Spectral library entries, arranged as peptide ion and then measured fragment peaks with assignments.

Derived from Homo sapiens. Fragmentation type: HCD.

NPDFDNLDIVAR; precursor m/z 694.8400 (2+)
110.072 6
114.418 4
120.081 12 Imm-F
129.102 11
136.076 8
146.353 5
151.414 6
175.119 12 y_1
184.108 8 a_2
185.092 9 int(PD-CO)
185.165 11 int(IV-CO)
195.077 27 b_2-NH3
212.103 32 b_2
213.086 14 int(PD)
213.161 12 int(IV)
214.940 5
215.126 5
246.157 27 y_2
247.490 6
260.892 6
292.094 17
293.077 34
310.102 16 b_3-NH3
345.223 17 y_3
370.139 13
458.310 48 y_4
480.507 7
573.337 45 y_5
618.497 8
637.824 10 y_11++
638.324 12 y_11++ iso1
677.821 32
686.422 17 y_6
783.439 10 y_7-NH3
800.460 34 y_7
830.538 9
915.489 58 y_8
1062.562 100 y_9
1123.912 9
1177.590 40 y_10
1309.913 8
Assignment confidence: 90%